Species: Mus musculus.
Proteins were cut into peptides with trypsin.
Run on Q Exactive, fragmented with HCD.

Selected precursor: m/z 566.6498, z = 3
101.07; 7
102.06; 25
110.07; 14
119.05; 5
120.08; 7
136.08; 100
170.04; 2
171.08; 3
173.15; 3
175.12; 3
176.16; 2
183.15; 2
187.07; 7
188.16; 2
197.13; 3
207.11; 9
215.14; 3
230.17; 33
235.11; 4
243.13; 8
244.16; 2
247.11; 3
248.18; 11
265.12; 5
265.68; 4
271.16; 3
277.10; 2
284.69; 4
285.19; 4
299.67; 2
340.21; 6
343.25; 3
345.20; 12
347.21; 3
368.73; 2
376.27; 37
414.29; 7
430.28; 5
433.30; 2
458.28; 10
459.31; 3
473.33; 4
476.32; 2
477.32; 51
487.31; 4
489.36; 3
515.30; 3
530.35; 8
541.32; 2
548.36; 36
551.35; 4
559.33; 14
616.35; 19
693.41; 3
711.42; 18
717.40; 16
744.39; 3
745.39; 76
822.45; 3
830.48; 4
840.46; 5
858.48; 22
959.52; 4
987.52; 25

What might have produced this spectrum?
{"(tmt)-DITGELEYATK(tmt)": "near certain"}

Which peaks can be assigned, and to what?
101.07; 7 unassigned
102.06; 25 imm. E
110.07; 14 unassigned
119.05; 5 unassigned
120.08; 7 unassigned
136.08; 100 imm. Y
170.04; 2 unassigned
171.08; 3 unassigned
173.15; 3 unassigned
175.12; 3 unassigned
176.16; 2 unassigned
183.15; 2 unassigned
187.07; 7 int. GE
188.16; 2 unassigned
197.13; 3 int. IT-H2O
207.11; 9 int. YA-CO
215.14; 3 int. IT
230.17; 33 cleaved tag
235.11; 4 int. YA
243.13; 8 int. EL
244.16; 2 unassigned
247.11; 3 unassigned
248.18; 11 unassigned
265.12; 5 unassigned
265.68; 4 y3-H2O²⁺
271.16; 3 unassigned
277.10; 2 unassigned
284.69; 4 unassigned
285.19; 4 unassigned
299.67; 2 unassigned
340.21; 6 unassigned
343.25; 3 unassigned
345.20; 12 b1
347.21; 3 y4-H2O²⁺
368.73; 2 unassigned
376.27; 37 y1
414.29; 7 unassigned
430.28; 5 a2
433.30; 2 unassigned
458.28; 10 b2
459.31; 3 y2-H2O
473.33; 4 unassigned
476.32; 2 unassigned
477.32; 51 y2
487.31; 4 unassigned
489.36; 3 unassigned
515.30; 3 unassigned
530.35; 8 y3-H2O
541.32; 2 b3-H2O
548.36; 36 y3
551.35; 4 unassigned
559.33; 14 b3
616.35; 19 b4
693.41; 3 y4-H2O
711.42; 18 y4
717.40; 16 a5
744.39; 3 unassigned
745.39; 76 b5
822.45; 3 y5-H2O
830.48; 4 a6
840.46; 5 y5
858.48; 22 b6
959.52; 4 a7
987.52; 25 b7

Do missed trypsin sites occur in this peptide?
Count: 0.

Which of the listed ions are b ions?
b1, b2, b3, b4, b5, b6 and b7.